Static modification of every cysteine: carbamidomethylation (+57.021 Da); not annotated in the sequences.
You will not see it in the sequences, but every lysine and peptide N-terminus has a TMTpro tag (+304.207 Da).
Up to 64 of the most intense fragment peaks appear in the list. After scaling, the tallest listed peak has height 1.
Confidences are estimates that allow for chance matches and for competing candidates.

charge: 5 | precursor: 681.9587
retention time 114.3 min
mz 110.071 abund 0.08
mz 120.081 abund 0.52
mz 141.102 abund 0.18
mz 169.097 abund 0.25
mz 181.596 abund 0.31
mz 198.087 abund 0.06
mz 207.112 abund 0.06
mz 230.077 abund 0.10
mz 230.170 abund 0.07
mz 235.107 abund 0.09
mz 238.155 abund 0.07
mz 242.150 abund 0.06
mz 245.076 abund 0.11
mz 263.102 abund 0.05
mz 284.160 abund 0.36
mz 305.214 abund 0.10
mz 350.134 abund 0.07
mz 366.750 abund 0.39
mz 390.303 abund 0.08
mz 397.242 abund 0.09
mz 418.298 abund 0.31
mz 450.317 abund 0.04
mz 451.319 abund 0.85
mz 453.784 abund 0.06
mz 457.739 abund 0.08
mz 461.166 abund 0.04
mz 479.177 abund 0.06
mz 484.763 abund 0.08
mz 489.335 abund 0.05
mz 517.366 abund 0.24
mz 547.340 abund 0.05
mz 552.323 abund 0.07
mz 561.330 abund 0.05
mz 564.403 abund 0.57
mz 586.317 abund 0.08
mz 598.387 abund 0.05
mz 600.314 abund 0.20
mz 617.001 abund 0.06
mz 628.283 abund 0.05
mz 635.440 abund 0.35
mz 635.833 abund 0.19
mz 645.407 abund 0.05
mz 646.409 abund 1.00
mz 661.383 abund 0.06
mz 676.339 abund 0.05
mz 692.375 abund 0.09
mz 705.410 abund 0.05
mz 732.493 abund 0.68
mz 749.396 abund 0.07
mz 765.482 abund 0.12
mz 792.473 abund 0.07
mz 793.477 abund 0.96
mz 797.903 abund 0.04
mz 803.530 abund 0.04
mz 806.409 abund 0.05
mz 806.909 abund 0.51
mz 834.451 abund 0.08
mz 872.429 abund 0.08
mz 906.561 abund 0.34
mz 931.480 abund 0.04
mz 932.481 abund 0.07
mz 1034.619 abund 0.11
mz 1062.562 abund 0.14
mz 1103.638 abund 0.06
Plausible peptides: {"IVEFLQSFDEITAM[+15.9949]TGDGVNDAPALK": 0.90}
PTMs: oxidation on M14
Chemical formula: C139[13C]14H243N31[15N]4O49S
Calculated mass: 3404.7671 Da
Precursor mass error: -2.9 ppm
Order not fixed by the main ion series: S7-D21
What each peak is: 120.081: imm(F), 141.102: internal AP-CO, 169.097: internal AP, 207.112: internal SF-CO, 230.077: internal ND, 235.107: internal SF, 242.150: internal LQ, 245.076: internal DE, 263.102: internal FD, 305.214: tag ion, 350.134: internal SFD, 366.750: y4++, 390.303: a1, 418.298: b1, 451.319: y1, 479.177: internal SFDE, 517.366: b2, 564.403: y2, 635.440: y3, 646.409: b3, 732.493: y4, 765.482: a4, 793.477: b4, 803.530: y5, 906.561: b5, 1034.619: b6, 1103.638: b7-H2O

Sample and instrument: The material is from Mus musculus. The sample: strain: Collaborative Cross strains (mixed in multiplex); material: heart; treatment: fasted 6 hours; extract: Fe-NTA phosphopeptide enrichment; multiplexed samples: male and female mice of 58 Collaborative Cross strains plus pooled reference. Digestion of the proteins employed trypsin. The spectra were recorded with HCD fragmentation.